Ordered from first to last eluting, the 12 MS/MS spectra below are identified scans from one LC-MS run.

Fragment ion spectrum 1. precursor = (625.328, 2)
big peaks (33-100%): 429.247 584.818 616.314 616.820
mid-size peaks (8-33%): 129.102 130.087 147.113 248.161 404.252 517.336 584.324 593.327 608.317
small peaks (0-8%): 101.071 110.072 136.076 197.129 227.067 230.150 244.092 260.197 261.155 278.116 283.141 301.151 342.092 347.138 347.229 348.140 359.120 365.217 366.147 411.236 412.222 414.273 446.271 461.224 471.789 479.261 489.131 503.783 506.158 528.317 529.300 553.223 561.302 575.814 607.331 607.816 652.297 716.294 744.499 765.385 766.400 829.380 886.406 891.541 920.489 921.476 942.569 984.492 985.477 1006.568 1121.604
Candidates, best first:
- QDDM(ox)KVIGVTK (very strong)
Backbone bonds with an ion: 9 of 10
Labelled peaks: 101.07 is a1; 129.10 is y1-H2O; 130.09 is y1-NH3; 147.11 is y1; 227.07 is b2-NH3; 230.15 is y2-H2O; 244.09 is b2; 248.16 is y2; 342.09 is b3-NH3; 347.23 is y3; 359.12 is b3; 404.25 is y4; 414.27 is y8-CH4SO^2; 446.27 is y8^2; 471.79 is y9-CH4SO^2; 489.13 is b4-NH3; 503.78 is y9^2; 506.16 is b4; 517.34 is y5; 529.30 is y10-CH4SO^2; 561.30 is y10^2; 593.33 is precursor-CH4SO^2; 616.31 is precursor-H2O^2; 616.82 is precursor-NH3^2; 716.29 is b6-NH3; 744.50 is y7; 829.38 is b7-NH3; 886.41 is b8-NH3; 891.54 is y8; 942.57 is y9-CH4SO; 984.49 is b9-H2O; 985.48 is b9-NH3; 1006.57 is y9; 1121.60 is y10

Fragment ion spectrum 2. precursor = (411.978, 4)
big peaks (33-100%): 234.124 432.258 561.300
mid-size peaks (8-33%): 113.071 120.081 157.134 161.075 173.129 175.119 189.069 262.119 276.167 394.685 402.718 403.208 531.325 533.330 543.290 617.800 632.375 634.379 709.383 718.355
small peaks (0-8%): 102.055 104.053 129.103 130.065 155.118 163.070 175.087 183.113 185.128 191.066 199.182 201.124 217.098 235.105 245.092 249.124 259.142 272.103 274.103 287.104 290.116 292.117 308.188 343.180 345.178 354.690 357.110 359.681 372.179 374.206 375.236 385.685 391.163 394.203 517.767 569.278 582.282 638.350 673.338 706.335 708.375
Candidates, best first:
- LLAIAEAEKHHEQR (strong)
Backbone bonds with an ion: 5 of 13
Labelled peaks: 102.06 is E immonium; 175.12 is y1; 199.18 is a2; 569.28 is y4; 582.28 is y9^2; 617.80 is y10^2; 706.34 is y5
Apparently also in the isolation window: GMTVGVTR, 2+, precursor 410.72. Ions: 189.07 is b2; 276.17 is y2; 290.12 is b3; 375.24 is y3; 432.26 is y4; 531.33 is y5; 632.38 is y6

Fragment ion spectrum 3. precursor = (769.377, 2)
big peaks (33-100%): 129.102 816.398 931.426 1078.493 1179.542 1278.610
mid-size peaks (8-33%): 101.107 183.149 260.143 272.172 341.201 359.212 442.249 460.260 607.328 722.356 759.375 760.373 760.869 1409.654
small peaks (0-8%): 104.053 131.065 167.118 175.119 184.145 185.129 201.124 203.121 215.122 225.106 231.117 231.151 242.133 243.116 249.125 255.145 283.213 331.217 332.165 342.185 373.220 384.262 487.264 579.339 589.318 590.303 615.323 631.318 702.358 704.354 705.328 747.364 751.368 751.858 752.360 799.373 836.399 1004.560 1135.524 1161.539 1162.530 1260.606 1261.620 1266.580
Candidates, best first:
- KMVTFDGGSQNTPR (very strong)
Backbone bonds with an ion: 13 of 13
Labelled peaks: 101.11 is a1; 104.05 is M immonium; 175.12 is y1; 201.12 is internal-VT; 203.12 is internal-MV-CO; 231.12 is internal-MV; 242.13 is b2-H2O; 243.12 is b2-NH3; 249.13 is internal-TF; 255.15 is y2-NH3; 260.14 is b2; 272.17 is y2; 331.22 is a3; 332.17 is internal-MVT; 341.20 is b3-H2O; 342.19 is b3-NH3; 359.21 is b3; 373.22 is y3; 442.25 is b4-H2O; 460.26 is b4; 487.26 is y4; 589.32 is b5-H2O; 590.30 is b5-NH3; 607.33 is b5; 615.32 is y5; 702.36 is y6; 705.33 is y13^2; 722.36 is b6; 759.38 is y7; 760.37 is precursor-H2O^2; 760.87 is precursor-NH3^2; 799.37 is y8-NH3; 816.40 is y8; 836.40 is b8; 931.43 is y9; 1078.49 is y10; 1161.54 is y11-H2O; 1179.54 is y11; 1260.61 is y12-H2O; 1266.58 is b12; 1278.61 is y12; 1409.65 is y13

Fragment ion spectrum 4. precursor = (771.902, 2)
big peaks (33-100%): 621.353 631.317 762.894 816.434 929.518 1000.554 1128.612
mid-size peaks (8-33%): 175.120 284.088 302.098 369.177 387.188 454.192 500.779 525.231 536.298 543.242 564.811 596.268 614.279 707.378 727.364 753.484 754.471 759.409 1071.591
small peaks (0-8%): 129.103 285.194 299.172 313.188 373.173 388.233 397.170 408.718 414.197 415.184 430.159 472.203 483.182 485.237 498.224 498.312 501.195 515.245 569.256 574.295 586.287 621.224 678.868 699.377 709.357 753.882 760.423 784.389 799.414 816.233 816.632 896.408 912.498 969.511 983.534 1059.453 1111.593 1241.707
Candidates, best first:
- EGDIGAAIGKGGENVR (very strong)
Backbone bonds with an ion: 13 of 15
Labelled peaks: 175.12 is y1; 284.09 is b3-H2O; 302.10 is b3; 313.19 is internal-IGAA; 387.19 is a4; 388.23 is y3; 397.17 is b4-H2O; 408.72 is y8^2; 415.18 is b4; 454.19 is b5-H2O; 472.20 is b5; 500.78 is y10^2; 515.25 is a6; 525.23 is b6-H2O; 536.30 is y11^2; 543.24 is b6; 564.81 is y12^2; 574.30 is y5; 586.29 is a7; 596.27 is b7-H2O; 614.28 is b7; 621.35 is y13^2; 631.32 is y6; 678.87 is y14^2; 707.38 is y15^2; 709.36 is b8-H2O; 727.36 is b8; 759.41 is y7; 762.89 is precursor-H2O^2; 784.39 is b9; 799.41 is y8-NH3; 816.43 is y8; 912.50 is y9-NH3; 929.52 is y9; 969.51 is b11; 983.53 is y10-NH3; 1000.55 is y10; 1071.59 is y11; 1111.59 is y12-NH3; 1128.61 is y12; 1241.71 is y13

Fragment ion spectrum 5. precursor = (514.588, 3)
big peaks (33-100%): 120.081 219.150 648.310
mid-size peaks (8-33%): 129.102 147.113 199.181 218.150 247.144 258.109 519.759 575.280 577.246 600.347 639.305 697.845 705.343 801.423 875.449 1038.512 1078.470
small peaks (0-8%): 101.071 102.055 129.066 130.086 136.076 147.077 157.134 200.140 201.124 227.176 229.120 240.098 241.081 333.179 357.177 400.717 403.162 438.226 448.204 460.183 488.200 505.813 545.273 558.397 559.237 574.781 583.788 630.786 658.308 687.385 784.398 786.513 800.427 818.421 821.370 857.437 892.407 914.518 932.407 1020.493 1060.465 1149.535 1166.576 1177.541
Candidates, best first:
- FVEQYGIKEDDAK (very strong)
Backbone bonds with an ion: 12 of 12
Labelled peaks: 101.07 is Q immonium; 102.06 is E immonium; 120.08 is F immonium; 129.10 is y1-H2O; 130.09 is y1-NH3; 136.08 is Y immonium; 147.11 is y1; 200.14 is y2-H2O; 201.12 is y2-NH3; 218.15 is y2; 219.15 is a2; 229.12 is internal-VE; 240.10 is internal-EQ-H2O; 247.14 is b2; 258.11 is internal-EQ; 333.18 is y3; 357.18 is internal-VEQ; 438.23 is y8^2; 448.20 is y4; 488.20 is internal-KEDD; 519.76 is y9^2; 559.24 is y5-H2O; 574.78 is y10-H2O^2; 575.28 is y10-NH3^2; 577.25 is y5; 583.79 is y10^2; 639.31 is y11-H2O^2; 648.31 is y11^2; 697.85 is y12^2; 705.34 is y6; 818.42 is y7; 857.44 is y8-H2O; 875.45 is y8; 1020.49 is y9-H2O; 1038.51 is y9; 1149.54 is y10-NH3; 1166.58 is y10

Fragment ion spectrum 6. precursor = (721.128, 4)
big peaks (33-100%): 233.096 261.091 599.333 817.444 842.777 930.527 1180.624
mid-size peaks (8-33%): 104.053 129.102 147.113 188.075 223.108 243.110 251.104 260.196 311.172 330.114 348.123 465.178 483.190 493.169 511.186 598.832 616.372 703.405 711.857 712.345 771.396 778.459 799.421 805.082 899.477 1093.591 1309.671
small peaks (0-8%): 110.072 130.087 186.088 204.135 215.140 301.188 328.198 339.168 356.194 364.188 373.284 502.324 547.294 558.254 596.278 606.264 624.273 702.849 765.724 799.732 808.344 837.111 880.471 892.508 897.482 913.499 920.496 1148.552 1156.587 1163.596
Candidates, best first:
- ANGLITPFRPMSMEATSGKNPINHIGK (strong)
Backbone bonds with an ion: 9 of 26
Labelled peaks: 104.05 is M immonium; 110.07 is H immonium; 129.10 is y1-H2O; 130.09 is y1-NH3; 147.11 is y1; 186.09 is b2; 204.14 is y2; 243.11 is b3; 328.20 is a4; 330.11 is internal-SME-H2O; 339.17 is b4-NH3; 348.12 is internal-SME; 356.19 is b4; 771.40 is y21^3; 778.46 is y7; 805.08 is y22^3; 842.78 is y23^3; 880.47 is y24^3; 892.51 is y8; 899.48 is y25^3; 1156.59 is y21^2; 1180.62 is b11-H2O

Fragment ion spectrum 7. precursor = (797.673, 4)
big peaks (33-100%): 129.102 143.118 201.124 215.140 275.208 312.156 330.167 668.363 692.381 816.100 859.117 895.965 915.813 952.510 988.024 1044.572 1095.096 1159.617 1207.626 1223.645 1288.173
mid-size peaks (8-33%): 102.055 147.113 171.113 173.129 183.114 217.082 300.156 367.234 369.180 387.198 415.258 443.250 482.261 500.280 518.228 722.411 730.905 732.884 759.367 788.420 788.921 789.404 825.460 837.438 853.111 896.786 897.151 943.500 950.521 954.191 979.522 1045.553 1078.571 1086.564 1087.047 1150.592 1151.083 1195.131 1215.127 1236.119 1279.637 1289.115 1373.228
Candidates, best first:
- LSEIGIEGAETIAINTDKQHLEHINADKK (very strong)
Backbone bonds with an ion: 18 of 28
Labelled peaks: 102.06 is E immonium; 129.10 is y1-H2O; 143.12 is internal-IG-CO; 147.11 is y1; 171.11 is internal-IG; 173.13 is a2; 183.11 is b2-H2O; 201.12 is b2; 215.14 is internal-TI; 217.08 is internal-SE; 275.21 is y2; 300.16 is internal-EIG; 312.16 is b3-H2O; 330.17 is b3; 415.26 is a4; 443.25 is b4; 482.26 is b5-H2O; 500.28 is b5; 730.91 is y12^2; 788.42 is y13^2; 788.92 is y13^2+i; 816.10 is y22^3; 825.46 is y7; 859.12 is y23^3; 895.97 is y15^2; 915.81 is y25^3; 943.50 is y16-H2O^2; 952.51 is y16^2; 979.52 is y17-NH3^2; 988.02 is y17^2; 1044.57 is y18^2; 1086.56 is y19-NH3^2; 1095.10 is y19^2; 1150.59 is y20-H2O^2; 1159.62 is y20^2; 1195.13 is y21^2; 1215.13 is y22-NH3^2; 1223.65 is y22^2; 1279.64 is y23-NH3^2; 1288.17 is y23^2; 1373.23 is y25^2

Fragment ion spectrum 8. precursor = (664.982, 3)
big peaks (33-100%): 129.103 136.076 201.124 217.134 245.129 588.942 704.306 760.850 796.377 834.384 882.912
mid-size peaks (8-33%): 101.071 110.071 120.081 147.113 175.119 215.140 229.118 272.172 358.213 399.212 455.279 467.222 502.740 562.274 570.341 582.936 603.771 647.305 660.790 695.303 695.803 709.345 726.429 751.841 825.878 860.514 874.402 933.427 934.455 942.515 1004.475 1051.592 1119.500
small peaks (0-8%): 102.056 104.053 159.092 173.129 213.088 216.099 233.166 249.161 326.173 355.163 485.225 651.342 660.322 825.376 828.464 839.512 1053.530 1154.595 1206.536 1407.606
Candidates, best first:
- DLPFLSNSDAHSFYSHR (very strong)
Backbone bonds with an ion: 14 of 16
Labelled peaks: 110.07 is H immonium; 120.08 is F immonium; 136.08 is Y immonium; 175.12 is y1; 201.12 is a2; 217.13 is internal-PF-CO; 229.12 is b2; 245.13 is internal-PF; 326.17 is b3; 358.21 is internal-LPF; 399.21 is y3; 467.22 is y7^2; 502.74 is y8^2; 562.27 is y4; 588.94 is y15^3; 603.77 is y10^2; 660.79 is y11^2; 695.30 is y12-H2O^2; 695.80 is y12-NH3^2; 704.31 is y12^2; 709.35 is y5; 751.84 is y13-H2O^2; 760.85 is y13^2; 796.38 is y6; 825.38 is y14-H2O^2; 825.88 is y14-NH3^2; 834.38 is y14^2; 874.40 is y15-NH3^2; 882.91 is y15^2; 933.43 is y7; 1004.48 is y8; 1119.50 is y9; 1206.54 is y10; 1407.61 is y12
Apparently also in the isolation window: RQGIPLYNPDIGVPLGQR, 3+, precursor 665.04. Ions: 570.34 is y5; 726.43 is y7; 839.51 is y8; 942.52 is b8; 1051.59 is y10; 1154.60 is b10

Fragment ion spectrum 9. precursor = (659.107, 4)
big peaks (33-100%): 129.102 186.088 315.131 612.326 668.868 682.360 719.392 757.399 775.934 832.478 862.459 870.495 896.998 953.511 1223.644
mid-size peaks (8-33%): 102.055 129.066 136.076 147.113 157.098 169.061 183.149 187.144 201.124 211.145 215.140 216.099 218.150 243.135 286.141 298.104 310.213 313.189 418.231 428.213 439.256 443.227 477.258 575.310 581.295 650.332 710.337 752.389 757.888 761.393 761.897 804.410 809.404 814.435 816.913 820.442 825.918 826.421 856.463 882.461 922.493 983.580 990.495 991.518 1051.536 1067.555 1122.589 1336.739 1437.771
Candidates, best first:
- GVEIKTEILEGTPSKEIVEYAEAK (very strong)
Backbone bonds with an ion: 14 of 23
Labelled peaks: 102.06 is E immonium; 129.10 is a2; 136.08 is Y immonium; 147.11 is y1; 157.10 is b2; 201.12 is y2-NH3; 218.15 is y2; 286.14 is b3; 313.19 is internal-PSK; 418.23 is y4; 581.30 is y5; 682.36 is y12^2; 710.34 is y6; 752.39 is y14-H2O^2; 761.39 is y14^2; 761.90 is y14^2+i; 809.40 is y7; 816.91 is y15-H2O^2; 825.92 is y15^2; 826.42 is y15^2+i; 856.46 is b16^2; 870.50 is b8; 882.46 is y16^2; 922.49 is y8; 983.58 is b9; 1051.54 is y9
Apparently also in the isolation window: GQEIITIGVNPEKFYAAK, 3+, precursor 660.03. Ions: 186.09 is b2; 315.13 is b3; 428.21 is b4; 953.51 is y8; 1067.56 is y9; 1223.64 is y11; 1437.77 is y13

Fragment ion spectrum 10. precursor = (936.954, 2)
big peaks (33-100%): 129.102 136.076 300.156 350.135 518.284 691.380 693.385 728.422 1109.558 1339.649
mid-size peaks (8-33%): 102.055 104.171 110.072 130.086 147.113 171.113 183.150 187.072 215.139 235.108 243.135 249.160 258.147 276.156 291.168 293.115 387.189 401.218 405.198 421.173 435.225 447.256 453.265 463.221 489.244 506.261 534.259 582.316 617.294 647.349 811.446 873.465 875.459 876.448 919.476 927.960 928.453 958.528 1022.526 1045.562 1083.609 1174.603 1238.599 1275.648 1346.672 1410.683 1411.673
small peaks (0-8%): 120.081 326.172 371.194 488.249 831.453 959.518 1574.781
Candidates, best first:
- IGEYATESFM(ox)PILEEK (very strong)
Backbone bonds with an ion: 13 of 15
Labelled peaks: 102.06 is E immonium; 120.08 is F immonium; 129.10 is y1-H2O; 130.09 is y1-NH3; 136.08 is Y immonium; 147.11 is y1; 171.11 is b2; 187.07 is internal-GE; 215.14 is internal-LE-CO; 235.11 is internal-YA; 243.14 is internal-LE; 258.15 is y2-H2O; 276.16 is y2; 293.12 is internal-EY; 300.16 is b3; 350.14 is internal-GEY; 387.19 is y3-H2O; 405.20 is y3; 421.17 is internal-GEYA; 435.23 is a4; 463.22 is b4; 506.26 is a5; 518.28 is y4; 534.26 is b5; 582.32 is internal-PILEE; 617.29 is b6-H2O; 728.42 is y6; 875.46 is y7; 958.53 is y8-CH4SO; 1022.53 is y8; 1045.56 is y9-CH4SO; 1109.56 is y9; 1174.60 is y10-CH4SO; 1238.60 is y10; 1275.65 is y11-CH4SO; 1339.65 is y11; 1410.68 is y12

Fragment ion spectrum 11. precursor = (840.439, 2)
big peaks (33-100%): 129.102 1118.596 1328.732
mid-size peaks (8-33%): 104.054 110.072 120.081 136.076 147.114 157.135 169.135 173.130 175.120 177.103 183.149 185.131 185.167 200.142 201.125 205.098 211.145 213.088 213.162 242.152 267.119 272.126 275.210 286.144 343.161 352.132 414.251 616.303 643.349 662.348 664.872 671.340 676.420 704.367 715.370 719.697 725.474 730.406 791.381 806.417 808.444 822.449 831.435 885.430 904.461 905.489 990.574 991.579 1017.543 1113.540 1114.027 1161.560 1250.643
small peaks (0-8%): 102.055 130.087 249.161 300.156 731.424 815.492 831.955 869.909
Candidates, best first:
- GFM(ox)PITLIEGDETIK (very strong)
Backbone bonds with an ion: 8 of 14
Labelled peaks: 102.06 is E immonium; 104.05 is M immonium; 120.08 is F immonium; 129.10 is y1-H2O; 130.09 is y1-NH3; 147.11 is y1; 177.10 is a2; 205.10 is b2; 300.16 is internal-IEG; 352.13 is b3; 662.35 is y6; 664.87 is y12^2; 791.38 is y7; 831.44 is precursor-H2O^2; 904.46 is y8; 1017.54 is y9; 1118.60 is y10; 1328.73 is y12

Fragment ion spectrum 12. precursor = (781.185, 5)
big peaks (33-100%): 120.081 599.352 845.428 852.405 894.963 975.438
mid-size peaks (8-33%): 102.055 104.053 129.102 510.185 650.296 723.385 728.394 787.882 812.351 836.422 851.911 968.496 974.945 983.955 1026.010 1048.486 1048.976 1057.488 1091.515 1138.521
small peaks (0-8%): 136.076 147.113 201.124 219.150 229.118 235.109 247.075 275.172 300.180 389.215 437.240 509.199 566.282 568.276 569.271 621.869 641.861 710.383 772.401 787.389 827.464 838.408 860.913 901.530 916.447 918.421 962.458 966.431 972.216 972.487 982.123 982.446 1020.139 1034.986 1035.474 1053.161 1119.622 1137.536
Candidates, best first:
- QPGEDYKTVHPPLEEMDFVEDYARDLVEPLNGAK (strong)
Backbone bonds with an ion: 13 of 33
Labelled peaks: 102.06 is E immonium; 104.05 is M immonium; 120.08 is F immonium; 129.10 is y1-H2O; 136.08 is Y immonium; 147.11 is y1; 201.12 is y2-NH3; 229.12 is internal-VE; 235.11 is internal-YA; 247.08 is internal-MD; 275.17 is y3; 300.18 is y6^2; 389.22 is y4; 437.24 is internal-PPLE; 509.20 is b5-H2O; 510.19 is b5-NH3; 566.28 is internal-PPLEE; 569.27 is b10-H2O^2; 599.35 is y6; 641.86 is y12^2; 710.38 is y7-H2O; 728.39 is y7; 787.39 is b14-H2O^2; 787.88 is b14-NH3^2; 827.46 is y8; 836.42 is y15-H2O^2; 845.43 is y15^2; 851.91 is b15-H2O^2; 852.41 is b15-NH3^2; 860.91 is b15^2; 894.96 is y16^2; 916.45 is y24^3; 968.50 is y17^2; 974.95 is b17-H2O^2; 975.44 is b17-NH3^2; 983.96 is b17^2; 1026.01 is y18^2; 1048.49 is b18-H2O^2; 1048.98 is b18-NH3^2; 1057.49 is b18^2; 1137.54 is b10-H2O; 1138.52 is b10-NH3

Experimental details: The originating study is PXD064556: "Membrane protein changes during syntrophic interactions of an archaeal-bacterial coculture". Organisms in this study: Nitratidesulfovibrio vulgaris str. Hildenborough and Methanococcus maripaludis S2. The sample: treatment: monoculture; material: whole cells; medium: CCMA medium, anaerobic, 37 °C; time: stationary phase. Enzyme used for proteolysis: trypsin. Tandem mass spectra were obtained on Orbitrap Exploris 480 by means of HCD fragmentation.